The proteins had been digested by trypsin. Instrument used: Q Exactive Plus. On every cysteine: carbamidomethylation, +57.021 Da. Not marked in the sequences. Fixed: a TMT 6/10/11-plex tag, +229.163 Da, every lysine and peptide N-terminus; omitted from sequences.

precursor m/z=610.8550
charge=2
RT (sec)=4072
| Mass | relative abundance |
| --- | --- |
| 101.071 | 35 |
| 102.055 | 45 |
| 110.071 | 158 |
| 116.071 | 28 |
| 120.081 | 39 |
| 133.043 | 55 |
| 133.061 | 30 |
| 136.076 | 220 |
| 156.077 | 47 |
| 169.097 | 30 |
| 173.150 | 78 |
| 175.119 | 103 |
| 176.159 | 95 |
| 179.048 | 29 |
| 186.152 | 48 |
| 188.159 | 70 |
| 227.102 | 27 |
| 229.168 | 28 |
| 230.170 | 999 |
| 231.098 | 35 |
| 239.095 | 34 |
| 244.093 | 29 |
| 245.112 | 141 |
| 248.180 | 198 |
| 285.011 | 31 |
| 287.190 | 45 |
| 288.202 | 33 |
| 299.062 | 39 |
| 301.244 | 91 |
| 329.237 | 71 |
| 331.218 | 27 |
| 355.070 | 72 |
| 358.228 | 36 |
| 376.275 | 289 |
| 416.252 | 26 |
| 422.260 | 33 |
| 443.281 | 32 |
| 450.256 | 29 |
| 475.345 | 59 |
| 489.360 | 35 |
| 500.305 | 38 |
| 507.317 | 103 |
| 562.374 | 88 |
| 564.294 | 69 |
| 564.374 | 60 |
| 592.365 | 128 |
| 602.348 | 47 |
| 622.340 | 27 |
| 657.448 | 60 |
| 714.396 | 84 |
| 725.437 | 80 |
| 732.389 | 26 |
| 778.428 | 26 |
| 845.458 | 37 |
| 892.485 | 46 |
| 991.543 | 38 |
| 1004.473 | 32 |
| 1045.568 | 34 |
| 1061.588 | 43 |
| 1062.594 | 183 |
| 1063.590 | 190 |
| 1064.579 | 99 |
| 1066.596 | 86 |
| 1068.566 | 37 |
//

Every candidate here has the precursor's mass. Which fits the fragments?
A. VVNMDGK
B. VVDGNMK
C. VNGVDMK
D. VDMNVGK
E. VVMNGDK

VNGVDMK, option C. Per candidate, the matched b and y ions number 3 for A, 5 for B, 9 for C, 3 for D and 3 for E.

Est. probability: 0.99
Assignments:
ion	m/z
whole tag	230.170
a1	301.244
b1	329.237
y1	376.275
b2	443.281
b3	500.305
y2	507.317
parent-NH3++	602.348
y3	622.340
b5	714.396
y5	778.428
y6	892.485